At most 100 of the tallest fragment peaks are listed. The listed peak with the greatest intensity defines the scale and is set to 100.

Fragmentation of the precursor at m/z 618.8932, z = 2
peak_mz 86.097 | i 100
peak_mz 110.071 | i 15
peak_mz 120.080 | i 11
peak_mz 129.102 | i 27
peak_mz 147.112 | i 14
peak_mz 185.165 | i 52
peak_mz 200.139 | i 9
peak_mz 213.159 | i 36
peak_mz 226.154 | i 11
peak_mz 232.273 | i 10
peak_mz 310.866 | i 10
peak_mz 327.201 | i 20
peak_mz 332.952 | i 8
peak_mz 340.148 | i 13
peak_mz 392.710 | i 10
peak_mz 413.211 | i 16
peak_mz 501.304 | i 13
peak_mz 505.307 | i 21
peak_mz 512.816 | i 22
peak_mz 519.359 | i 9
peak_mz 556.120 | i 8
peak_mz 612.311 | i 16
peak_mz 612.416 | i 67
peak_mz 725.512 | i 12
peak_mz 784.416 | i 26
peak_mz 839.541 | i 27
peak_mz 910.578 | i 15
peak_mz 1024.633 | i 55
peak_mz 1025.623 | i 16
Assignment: IVNANLPIVRK 99%
Modifications: none
Taxon: Bacillus atrophaeus
Measured neutral mass: 1235.772 Da
Stretches of unproven order: I1-V2, N5-L6, P7-R10
Annotation: 86.097 (L/I immonium); 129.102 (y1-H2O); 147.112 (y1); 185.165 (a2); 213.159 (b2); 327.201 (b3); 413.211 (internal NANL); 512.816 (y9^2); 612.416 (y5); 839.541 (y7); 910.578 (y8); 1024.633 (y9)

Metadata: The sample originates from Bacillus atrophaeus ATCC 9372. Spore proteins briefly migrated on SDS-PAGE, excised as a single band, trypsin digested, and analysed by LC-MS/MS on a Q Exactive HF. Sample conditions: strain: ATCC 9372; material: spores; extract: SDS-PAGE single band, trypsin digest. Proteins were subjected to digestion with trypsin. The mass spectrometer used for acquisition was Q Exactive HF.